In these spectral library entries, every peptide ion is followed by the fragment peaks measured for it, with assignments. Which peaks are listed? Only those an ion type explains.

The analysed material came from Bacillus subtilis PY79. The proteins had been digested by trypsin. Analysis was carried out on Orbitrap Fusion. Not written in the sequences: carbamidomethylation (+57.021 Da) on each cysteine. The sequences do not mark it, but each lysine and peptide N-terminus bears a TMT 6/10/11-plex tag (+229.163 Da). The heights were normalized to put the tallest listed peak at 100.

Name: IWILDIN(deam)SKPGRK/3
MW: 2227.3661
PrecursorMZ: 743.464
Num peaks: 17
230.171 100 intact tag
315.261 25 a1
343.256 29 b1
376.277 27 y1
529.335 15 b2
642.420 11 b3
669.424 9 y4-NH3
686.455 6 y4
755.506 5 b4
870.533 16 b5
1098.646 10 b7
1113.719 20 y6-NH3
1130.742 68 y6
1245.779 9 y7
1358.864 24 y8
1886.135 9 y12
2228.383 64 precursor
Match confidence: 0.99

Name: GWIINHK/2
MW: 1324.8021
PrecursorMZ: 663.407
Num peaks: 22
110.071 9 immonium H
159.092 5 immonium W
230.171 100 intact tag
259.197 6 a1
287.192 30 b1
376.277 61 y1
445.278 37 a2
473.272 70 b2
513.336 39 y2
558.362 23 a3
586.357 65 b3
610.354 8 y3-NH3
627.380 40 y3
671.446 6 a4
699.442 37 b4
740.464 29 y4
785.489 7 a5
813.485 36 b5
853.547 12 y5
922.549 9 a6
950.544 9 b6
1039.628 5 y6
Match confidence: 0.99

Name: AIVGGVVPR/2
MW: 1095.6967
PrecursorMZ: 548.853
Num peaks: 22
158.093 2 y1-NH3
175.119 5 y1
230.171 32 intact tag
255.146 12 y2-NH3
272.173 7 y2
273.213 8 a1
301.208 16 b1
313.188 2 internal VGGV
354.215 2 y3-NH3
386.298 3 a2
414.293 8 b2
513.362 4 b3
527.332 1 y5
570.383 2 b4
584.354 7 y6
627.405 21 b5
683.423 9 y7
698.479 9 a6
726.474 24 b6
796.509 6 y8
825.543 11 b7
1096.702 100 precursor
Match confidence: 0.99

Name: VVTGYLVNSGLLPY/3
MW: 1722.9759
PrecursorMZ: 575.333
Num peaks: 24
136.076 23 immonium Y
182.082 2 y1
202.083 8 internal NS
214.120 2 internal VN
230.171 17 intact tag
241.094 3 internal NSG-H2O
258.146 3 internal VTG
259.105 11 internal NSG
279.135 56 y2
301.245 4 a1
329.240 11 b1
372.189 7 internal NSGL
428.309 8 b2
529.357 8 b3
568.366 3 b4-H2O
586.378 48 b4
721.447 29 a5
749.442 100 b5
834.530 5 a6
862.526 77 b6
961.593 18 b7
1075.636 2 b8
1202.672 2 b10-NH3
1219.691 4 b10
Match confidence: 0.99

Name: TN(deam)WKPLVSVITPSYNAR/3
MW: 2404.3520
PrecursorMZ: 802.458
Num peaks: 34
136.076 9 immonium Y
175.119 17 y1
183.150 5 internal PL-CO
211.145 6 internal PL
230.171 92 intact tag
246.157 5 y2
303.224 9 a1
331.219 16 b1
343.173 5 y3-NH3
446.246 100 b2
543.823 5 b5++
544.347 23 internal WK
600.366 22 b6++
632.327 12 b3
690.323 7 y6-NH3
707.350 32 y6
754.486 5 internal WKPL
799.492 10 b10++
808.399 17 y7
921.483 24 y8
989.583 34 b4
1020.552 10 y9
1107.584 42 y10
1206.650 16 y11
1270.799 14 a7
1298.793 20 b7
1357.828 8 a8
1367.813 24 b8-H2O
1385.824 48 b8
1416.791 64 y13
1456.894 13 a9
1484.895 21 b9
1699.037 8 b11
1960.128 23 y15
Match confidence: 0.99